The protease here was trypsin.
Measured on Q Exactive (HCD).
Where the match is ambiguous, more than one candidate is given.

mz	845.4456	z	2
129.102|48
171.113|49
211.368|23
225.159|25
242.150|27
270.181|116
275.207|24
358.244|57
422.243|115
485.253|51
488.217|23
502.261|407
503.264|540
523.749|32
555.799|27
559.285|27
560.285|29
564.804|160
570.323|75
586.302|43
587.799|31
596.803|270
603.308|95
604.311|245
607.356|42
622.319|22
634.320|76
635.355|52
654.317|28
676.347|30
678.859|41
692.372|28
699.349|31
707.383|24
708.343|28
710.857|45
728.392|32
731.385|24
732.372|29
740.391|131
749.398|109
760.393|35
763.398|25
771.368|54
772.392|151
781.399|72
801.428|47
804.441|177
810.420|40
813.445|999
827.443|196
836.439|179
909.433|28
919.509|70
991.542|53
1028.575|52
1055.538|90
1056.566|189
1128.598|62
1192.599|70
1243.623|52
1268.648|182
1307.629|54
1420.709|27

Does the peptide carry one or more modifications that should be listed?
Yes. Present: oxidation on M13.

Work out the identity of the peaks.
  129.10 y1-18
  171.11 b2
  270.18 b3
  275.21 y2
  358.24 y3-64
  422.24 y3
  488.22 PDM[Oxidation]K internal
  564.80 y10-64(2+)
  570.32 y5-64
  587.80 y10-18(2+)
  596.80 y10(2+)
  607.36 a6
  622.32 y11-64(2+)
  634.32 y5
  635.36 b6
  654.32 y11(2+)
  678.86 y12-64(2+)
  692.37 b7
  707.38 y6-64
  708.34 b13(2+)
  710.86 y12(2+)
  728.39 y13-64(2+)
  760.39 y13(2+)
  772.39 b14(2+)
  813.45 precursor-64(2+)
  836.44 precursor-18(2+)
  919.51 b9
  991.54 y9-64
  1028.58 a10
  1055.54 y9
  1056.57 b10
  1128.60 y10-64
  1192.60 y10
  1243.62 y11-64
  1268.65 b12
  1307.63 y11
  1420.71 y12

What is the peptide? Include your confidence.
GLVLDHGARHPDM[Oxidation]KK, probability 99%

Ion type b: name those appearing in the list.
b2, b3, b6, b7, b9, b10, b12, b13 and b14.